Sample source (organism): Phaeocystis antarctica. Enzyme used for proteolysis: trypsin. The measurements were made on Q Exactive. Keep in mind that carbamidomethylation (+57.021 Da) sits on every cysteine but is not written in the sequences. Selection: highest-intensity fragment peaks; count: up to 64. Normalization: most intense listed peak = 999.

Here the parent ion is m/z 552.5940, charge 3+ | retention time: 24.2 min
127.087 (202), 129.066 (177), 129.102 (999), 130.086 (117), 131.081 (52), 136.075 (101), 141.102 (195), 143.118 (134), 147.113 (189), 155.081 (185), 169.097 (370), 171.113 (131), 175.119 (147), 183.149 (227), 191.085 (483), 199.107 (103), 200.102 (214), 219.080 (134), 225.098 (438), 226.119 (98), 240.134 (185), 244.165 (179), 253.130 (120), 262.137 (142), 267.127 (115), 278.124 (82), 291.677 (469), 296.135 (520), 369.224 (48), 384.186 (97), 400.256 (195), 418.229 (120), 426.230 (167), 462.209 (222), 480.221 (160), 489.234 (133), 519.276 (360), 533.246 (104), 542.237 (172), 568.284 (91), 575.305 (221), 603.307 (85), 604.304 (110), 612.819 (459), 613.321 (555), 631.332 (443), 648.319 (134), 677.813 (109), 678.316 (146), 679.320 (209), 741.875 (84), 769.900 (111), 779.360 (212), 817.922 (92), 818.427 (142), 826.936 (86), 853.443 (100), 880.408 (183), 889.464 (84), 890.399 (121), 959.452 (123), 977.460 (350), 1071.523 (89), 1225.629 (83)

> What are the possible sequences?
SHAPSAQPTMETGVDK, confident

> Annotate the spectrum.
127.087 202 unassigned
129.066 177 unassigned
129.102 999 y1-H2O
130.086 117 y1-NH3
131.081 52 unassigned
136.075 101 unassigned
141.102 195 unassigned
143.118 134 unassigned
147.113 189 y1
155.081 185 unassigned
169.097 370 unassigned
171.113 131 unassigned
175.119 147 unassigned
183.149 227 unassigned
191.085 483 unassigned
199.107 103 unassigned
200.102 214 unassigned
219.080 134 unassigned
225.098 438 b2
226.119 98 unassigned
240.134 185 unassigned
244.165 179 unassigned
253.130 120 unassigned
262.137 142 y2
267.127 115 b6-H2O++
278.124 82 b3-H2O
291.677 469 unassigned
296.135 520 b3
369.224 48 unassigned
384.186 97 internal-PSAQ
400.256 195 unassigned
418.229 120 y4
426.230 167 unassigned
462.209 222 b5-H2O
480.221 160 b5
489.234 133 y9++
519.276 360 y5
533.246 104 b6-H2O
542.237 172 unassigned
568.284 91 unassigned
575.305 221 unassigned
603.307 85 unassigned
604.304 110 unassigned
612.819 459 unassigned
613.321 555 unassigned
631.332 443 unassigned
648.319 134 y6
677.813 109 unassigned
678.316 146 unassigned
679.320 209 b7
741.875 84 unassigned
769.900 111 unassigned
779.360 212 y7
817.922 92 unassigned
818.427 142 unassigned
826.936 86 unassigned
853.443 100 unassigned
880.408 183 y8
889.464 84 unassigned
890.399 121 unassigned
959.452 123 y9-H2O
977.460 350 y9
1071.523 89 unassigned
1225.629 83 unassigned

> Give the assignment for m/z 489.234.
The ion y9++ gives the peak at m/z 489.234; it corresponds to the last 9 residues (PTMETGVDK), charge 2+.

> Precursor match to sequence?
From the calculated m/z, 552.5946, an error of -1.2 ppm follows.

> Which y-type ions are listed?
y1, y2, y4, y5, y6, y7, y8 and y9.